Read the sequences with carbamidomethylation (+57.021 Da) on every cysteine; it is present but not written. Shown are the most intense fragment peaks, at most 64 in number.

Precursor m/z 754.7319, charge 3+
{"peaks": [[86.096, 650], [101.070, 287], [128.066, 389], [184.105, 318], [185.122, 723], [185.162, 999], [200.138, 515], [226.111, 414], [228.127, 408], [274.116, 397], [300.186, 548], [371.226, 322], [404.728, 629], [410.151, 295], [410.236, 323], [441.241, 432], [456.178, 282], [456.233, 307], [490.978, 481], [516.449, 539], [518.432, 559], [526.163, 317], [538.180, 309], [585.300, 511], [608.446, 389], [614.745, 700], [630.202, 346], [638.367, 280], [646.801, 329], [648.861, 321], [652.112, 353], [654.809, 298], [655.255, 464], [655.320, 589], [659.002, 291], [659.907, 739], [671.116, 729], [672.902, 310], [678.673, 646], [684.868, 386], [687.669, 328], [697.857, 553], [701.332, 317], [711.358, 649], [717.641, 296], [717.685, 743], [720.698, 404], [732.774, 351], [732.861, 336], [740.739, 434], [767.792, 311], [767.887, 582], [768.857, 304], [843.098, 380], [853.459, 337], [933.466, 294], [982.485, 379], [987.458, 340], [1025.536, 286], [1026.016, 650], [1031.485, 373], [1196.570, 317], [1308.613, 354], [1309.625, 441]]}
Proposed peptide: LVSNSQVILPNS[+27.9949]ENTVGGHLR (40%)
Observed mass: 2261.174 Da
Peak annotations: 185.162: a2; 86.096: immonium L/I; 711.358: y13^2; 767.887: y14^2; 300.186: b3; 1309.625: y12 M+1; 982.485: y9; 1308.613: y12; 853.459: y8; 654.809: y12^2; 101.070: immonium Q; 1025.536: y19^2; 638.367: y6

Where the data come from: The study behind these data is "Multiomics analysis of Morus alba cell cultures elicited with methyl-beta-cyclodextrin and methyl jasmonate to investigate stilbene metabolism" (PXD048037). Biological source: Morus alba. Sample conditions: material: suspension culture cells; extract: total protein, phenol extraction, tryptic digest. Protein cleavage by trypsin. Note that the data were acquired on 6550 iFunnel Q-TOF LC/MS with CID fragmentation.